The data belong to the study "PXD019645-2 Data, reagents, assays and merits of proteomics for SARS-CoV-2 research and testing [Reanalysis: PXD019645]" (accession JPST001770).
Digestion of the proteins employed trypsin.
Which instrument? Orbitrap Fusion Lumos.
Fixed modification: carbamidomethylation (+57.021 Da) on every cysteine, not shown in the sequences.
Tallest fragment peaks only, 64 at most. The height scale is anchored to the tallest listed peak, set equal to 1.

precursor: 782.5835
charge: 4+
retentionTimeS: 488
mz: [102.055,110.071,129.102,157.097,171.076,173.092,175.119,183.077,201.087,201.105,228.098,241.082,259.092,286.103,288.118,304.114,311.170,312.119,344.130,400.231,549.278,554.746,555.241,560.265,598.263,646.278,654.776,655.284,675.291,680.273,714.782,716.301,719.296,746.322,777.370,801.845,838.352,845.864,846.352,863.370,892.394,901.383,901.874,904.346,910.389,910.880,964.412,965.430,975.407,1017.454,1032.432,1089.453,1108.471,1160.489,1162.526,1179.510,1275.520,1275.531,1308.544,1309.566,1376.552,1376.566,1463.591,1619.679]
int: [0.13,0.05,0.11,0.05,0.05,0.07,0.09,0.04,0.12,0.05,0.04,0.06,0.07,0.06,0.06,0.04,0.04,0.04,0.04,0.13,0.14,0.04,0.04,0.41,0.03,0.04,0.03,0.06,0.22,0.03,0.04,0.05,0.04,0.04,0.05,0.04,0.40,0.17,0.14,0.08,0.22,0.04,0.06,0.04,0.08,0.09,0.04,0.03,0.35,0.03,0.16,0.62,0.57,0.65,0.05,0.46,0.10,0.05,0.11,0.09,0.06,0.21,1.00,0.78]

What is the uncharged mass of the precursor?
(m/z − 1.00728) × 4 = 3126.305 Da.

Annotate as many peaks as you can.
| m/z | ion |
|---|---|
| 102.055 | imm. E |
| 110.071 | imm. H |
| 129.102 | GV-CO internal |
| 157.097 | GV internal |
| 173.092 | AE-CO internal |
| 175.119 | y1 |
| 183.077 | AE-H2O internal |
| 201.087 | AE internal |
| 228.098 | b3-H2O |
| 241.082 | EE-H2O internal |
| 259.092 | EE internal |
| 286.103 | STD-H2O internal |
| 288.118 | TDA internal |
| 304.114 | STD internal |
| 344.130 | PMD internal |
| 400.231 | y3 |
| 549.278 | b5 |
| 554.746 | b10++ |
| 560.265 | y4 |
| 654.776 | b12++ |
| 675.291 | y5 |
| 680.273 | y12-NH3++ |
| 719.296 | b13++ |
| 777.370 | b7 |
| 801.845 | y15-NH3++ |
| 838.352 | y6 |
| 845.864 | y16++ |
| 892.394 | b8 |
| 901.383 | y17-H2O++ |
| 901.874 | y17-NH3++ |
| 910.389 | y17++ |
| 975.407 | y7 |
| 1032.432 | y8 |
| 1089.453 | y9 |
| 1108.471 | b10 |
| 1160.489 | y10 |
| 1179.510 | b11 |
| 1275.520 | y11 |
| 1275.531 | b25-H2O++ |
| 1308.544 | b12 |
| 1376.566 | y12 |
| 1463.591 | y13 |
| 1619.679 | y15 |

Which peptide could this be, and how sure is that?
GSTFRPMDTDAEEAGVSTDAGGHYDCPQR
Reliability: 0.99
Competing matches: none close

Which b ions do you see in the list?
b5, b7, b8, b10, b11, b12 and b13.

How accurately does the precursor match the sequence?
Since the calculated m/z is 782.5834, the error works out to +0.2 ppm.

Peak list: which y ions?
y1, y3, y4, y5, y6, y7, y8, y9, y10, y11, y12, y13, y15, y16 and y17.